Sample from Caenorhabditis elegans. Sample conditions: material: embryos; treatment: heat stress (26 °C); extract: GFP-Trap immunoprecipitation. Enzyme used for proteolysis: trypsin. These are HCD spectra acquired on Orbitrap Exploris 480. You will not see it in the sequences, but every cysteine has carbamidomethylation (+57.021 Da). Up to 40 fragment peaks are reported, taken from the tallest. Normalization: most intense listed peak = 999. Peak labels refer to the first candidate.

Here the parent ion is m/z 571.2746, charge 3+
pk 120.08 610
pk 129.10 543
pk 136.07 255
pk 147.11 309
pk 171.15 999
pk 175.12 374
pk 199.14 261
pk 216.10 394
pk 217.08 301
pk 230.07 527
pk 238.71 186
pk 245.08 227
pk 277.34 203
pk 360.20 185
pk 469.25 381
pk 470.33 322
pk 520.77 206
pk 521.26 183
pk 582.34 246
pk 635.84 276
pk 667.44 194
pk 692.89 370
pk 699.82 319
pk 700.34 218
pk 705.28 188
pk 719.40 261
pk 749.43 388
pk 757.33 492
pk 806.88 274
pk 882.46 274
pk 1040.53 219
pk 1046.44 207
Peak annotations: 175.12 -> y1 +R; 469.25 -> y3 +FF; 582.34 -> y4 +L; 719.40 -> y5 +H; 360.20 -> y5^2; 882.46 -> y6 +Y; 1040.53 -> y8 +GT; 520.77 -> y8^2; 699.82 -> y11^2 +END; 757.33 -> y12^2 +D; 806.88 -> y13^2 +V; 199.14 -> b2 +VV; 171.15 -> a2; 217.08 -> int. DE-CO; 230.07 -> int. ND; 245.08 -> int. DE; 120.08 -> immonium F; 136.07 -> immonium Y
Potential peptides: {"VVDENDGTYHLFFR": "99%"}
Modified residues: none
Elemental formula: C78H110N20O24
Calculated monoisotopic mass: 1710.8002 Da
Residues whose order the peaks leave open: E4-D6, G7-T8